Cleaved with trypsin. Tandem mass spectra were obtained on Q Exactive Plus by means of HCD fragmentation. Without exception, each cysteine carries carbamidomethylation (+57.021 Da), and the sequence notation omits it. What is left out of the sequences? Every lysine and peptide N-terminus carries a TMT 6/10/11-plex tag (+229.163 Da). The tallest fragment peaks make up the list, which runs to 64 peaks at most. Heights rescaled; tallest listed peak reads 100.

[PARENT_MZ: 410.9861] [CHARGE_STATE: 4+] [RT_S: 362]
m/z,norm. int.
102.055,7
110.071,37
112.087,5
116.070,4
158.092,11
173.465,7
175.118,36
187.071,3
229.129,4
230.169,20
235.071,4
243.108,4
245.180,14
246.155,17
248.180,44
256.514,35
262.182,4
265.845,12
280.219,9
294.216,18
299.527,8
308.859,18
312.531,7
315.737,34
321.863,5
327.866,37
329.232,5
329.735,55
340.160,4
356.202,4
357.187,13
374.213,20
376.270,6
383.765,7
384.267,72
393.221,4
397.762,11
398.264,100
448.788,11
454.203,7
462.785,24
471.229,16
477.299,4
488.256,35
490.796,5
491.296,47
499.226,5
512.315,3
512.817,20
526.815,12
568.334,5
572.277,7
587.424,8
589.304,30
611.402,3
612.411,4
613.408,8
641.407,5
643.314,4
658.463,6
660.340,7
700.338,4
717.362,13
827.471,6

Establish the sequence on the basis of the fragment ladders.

With m/z 410.9861 and charge 4+, the precursor has a neutral mass of 1639.915 Da.

y series (read from the C-terminus; start 19.018, water plus a proton):
y1 175.118: +156.100 = R
y2 246.155: +71.037 = A
y3 374.213: +128.058 = Q
y4 488.256: +114.043 = N
y5 589.304: +101.048 = T
y6 660.340: +71.036 = A
y7 717.362: +57.022 = G
Subtracting the last y ion from MH+: 923.56 = an unread stretch

b ions read from the N-terminal end; the starting point is a proton (1.007):
b1 587.424: +586.417 = K(+229.16) with the terminal +229.16
b2 658.463: +71.039 = A

From b 658.463, y 717.362 and the neutral mass: 266.10 = a mass that would fit E + H

Reading, N- to C-terminus: KA<gap 266.10>GATNQAR (unresolved stretches are given as masses).

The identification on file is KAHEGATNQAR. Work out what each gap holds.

- HE: calculated 266.102, observed 266.10
Calculated mass 1639.916 Da; observed 1639.915 Da.

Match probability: 99%
Assignments: 175.118: y1 | 246.155: y2 | 374.213: y3 | 488.256: y4 | 589.304: y5 | 660.340: y6 | 717.362: y7 | 587.424: b1 | 294.216: b1^2+ | 658.463: b2 | 329.735: b2^2+ | 398.264: b3^2+ | 265.845: b3^3+ | 462.785: b4^2+ | 308.859: b4^3+ | 491.296: b5^2+ | 327.866: b5^3+ | 526.815: b6^2+ | 158.092: y1-NH3 | 229.129: y2-NH3 | 356.202: y3-H2O | 357.187: y3-NH3 | 471.229: y4-NH3 | 572.277: y5-NH3 | 643.314: y6-NH3 | 700.338: y7-NH3 | 568.334: b7-H2O^2+ | 187.071: EG internal | 243.108: NQ internal | 102.055: immonium E | 110.071: immonium H | 112.087: immonium R-NH3 | 230.169: cleaved tag